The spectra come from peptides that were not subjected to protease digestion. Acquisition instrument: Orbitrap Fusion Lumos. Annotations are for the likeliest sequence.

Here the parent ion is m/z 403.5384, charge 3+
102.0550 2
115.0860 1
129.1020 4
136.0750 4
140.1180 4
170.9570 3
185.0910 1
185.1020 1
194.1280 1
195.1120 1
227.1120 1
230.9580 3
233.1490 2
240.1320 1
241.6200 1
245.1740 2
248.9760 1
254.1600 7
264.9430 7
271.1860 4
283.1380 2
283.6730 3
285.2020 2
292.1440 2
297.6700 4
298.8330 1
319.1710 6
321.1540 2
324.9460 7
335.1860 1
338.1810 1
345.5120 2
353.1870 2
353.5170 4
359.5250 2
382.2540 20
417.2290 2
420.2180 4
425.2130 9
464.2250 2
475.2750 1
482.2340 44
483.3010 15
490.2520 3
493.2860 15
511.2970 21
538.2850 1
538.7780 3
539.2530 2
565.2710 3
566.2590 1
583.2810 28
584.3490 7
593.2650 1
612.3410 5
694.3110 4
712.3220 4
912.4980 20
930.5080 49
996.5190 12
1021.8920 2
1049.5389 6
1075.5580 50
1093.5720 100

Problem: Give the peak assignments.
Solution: y9 = 1093.5720, y9-H2O = 1075.5580, y4 = 482.2340, y5 = 583.2810, internal PRKE = 511.2970, internal PRK = 382.2540, y8 = 996.5190, y3 = 425.2130, internal PR = 254.1600, internal PRKET = 612.3410, y6 = 712.3220, Y immonium = 136.0750, y6-H2O = 694.3110, y5-H2O = 565.2710, y9-NH3 2+ = 538.7780, y8-NH3 2+ = 490.2520, y5-H2O 2+ = 283.1380, E immonium = 102.0550, y2-NH3 = 321.1540, internal RK = 285.2020, y4-H2O = 464.2250, y5 2+ = 292.1440, y9-H2O 2+ = 538.2850, y2 = 338.1810, a2 = 185.0910, y5-NH3 = 566.2590, y4 2+ = 241.6200

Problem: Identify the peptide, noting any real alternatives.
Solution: DPRKETGSRY
Chance of being right: 0.99

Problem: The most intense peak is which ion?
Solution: At m/z 1093.5720: y9, corresponding to the last 9 residues (PRKETGSRY), charge 1+.